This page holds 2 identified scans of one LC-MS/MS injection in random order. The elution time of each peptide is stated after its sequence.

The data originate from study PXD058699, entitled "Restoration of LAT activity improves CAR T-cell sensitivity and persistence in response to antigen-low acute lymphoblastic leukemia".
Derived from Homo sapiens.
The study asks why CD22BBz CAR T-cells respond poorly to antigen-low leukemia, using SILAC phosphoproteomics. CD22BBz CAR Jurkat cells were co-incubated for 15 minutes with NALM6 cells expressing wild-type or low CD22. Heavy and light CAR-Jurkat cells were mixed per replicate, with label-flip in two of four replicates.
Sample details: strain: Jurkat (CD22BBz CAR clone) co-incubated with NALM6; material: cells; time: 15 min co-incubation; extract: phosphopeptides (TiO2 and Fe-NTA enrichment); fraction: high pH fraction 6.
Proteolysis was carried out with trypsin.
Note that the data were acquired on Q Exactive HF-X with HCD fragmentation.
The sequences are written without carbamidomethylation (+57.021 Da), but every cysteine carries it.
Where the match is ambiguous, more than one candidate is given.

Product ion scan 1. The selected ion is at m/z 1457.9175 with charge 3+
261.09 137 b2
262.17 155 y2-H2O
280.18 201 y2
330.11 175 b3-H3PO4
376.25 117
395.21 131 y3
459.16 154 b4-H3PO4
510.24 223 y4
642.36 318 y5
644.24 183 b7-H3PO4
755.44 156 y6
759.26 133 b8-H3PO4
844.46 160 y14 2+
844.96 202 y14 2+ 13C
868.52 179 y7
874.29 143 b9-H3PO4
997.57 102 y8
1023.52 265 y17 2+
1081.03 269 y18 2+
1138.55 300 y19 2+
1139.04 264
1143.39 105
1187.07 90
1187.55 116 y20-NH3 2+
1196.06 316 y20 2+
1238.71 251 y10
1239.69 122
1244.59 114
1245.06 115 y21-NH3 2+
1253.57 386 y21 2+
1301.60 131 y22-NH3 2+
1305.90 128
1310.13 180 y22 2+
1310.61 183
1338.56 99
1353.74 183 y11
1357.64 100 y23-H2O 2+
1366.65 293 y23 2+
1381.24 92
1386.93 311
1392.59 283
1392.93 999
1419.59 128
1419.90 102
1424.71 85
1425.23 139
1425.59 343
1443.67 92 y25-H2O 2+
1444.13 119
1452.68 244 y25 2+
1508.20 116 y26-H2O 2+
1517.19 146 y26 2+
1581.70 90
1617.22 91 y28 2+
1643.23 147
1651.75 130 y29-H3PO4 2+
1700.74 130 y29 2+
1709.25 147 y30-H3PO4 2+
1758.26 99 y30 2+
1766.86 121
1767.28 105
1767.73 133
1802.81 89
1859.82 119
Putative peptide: MES[Phospho]EGGADDS[Phospho]AEEGDLLDDDDNEDR[Label:13C(6)]GDDQLELIK[Label:2H(4)]DDEK[Label:2H(4)] [99%]
Elution time: 97.9 minutes

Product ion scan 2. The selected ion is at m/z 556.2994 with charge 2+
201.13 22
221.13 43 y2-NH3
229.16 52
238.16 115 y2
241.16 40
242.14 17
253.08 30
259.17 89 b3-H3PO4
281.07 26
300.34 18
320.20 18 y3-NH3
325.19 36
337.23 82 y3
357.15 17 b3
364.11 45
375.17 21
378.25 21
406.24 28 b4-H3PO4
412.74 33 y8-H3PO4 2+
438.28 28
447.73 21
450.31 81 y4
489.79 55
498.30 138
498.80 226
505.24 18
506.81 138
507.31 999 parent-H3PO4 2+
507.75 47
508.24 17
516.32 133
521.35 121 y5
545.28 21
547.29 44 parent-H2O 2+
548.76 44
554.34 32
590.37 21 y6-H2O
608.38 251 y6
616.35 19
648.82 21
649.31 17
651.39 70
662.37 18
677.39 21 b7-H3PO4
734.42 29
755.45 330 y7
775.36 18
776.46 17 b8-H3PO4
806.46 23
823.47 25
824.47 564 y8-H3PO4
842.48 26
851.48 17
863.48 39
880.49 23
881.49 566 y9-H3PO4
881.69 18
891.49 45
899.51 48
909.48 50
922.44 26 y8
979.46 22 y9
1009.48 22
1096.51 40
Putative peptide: K[Label:2H(4)]GS[Phospho]FSALVGR[Label:13C(6)] [99%]
Elution time: 49.6 minutes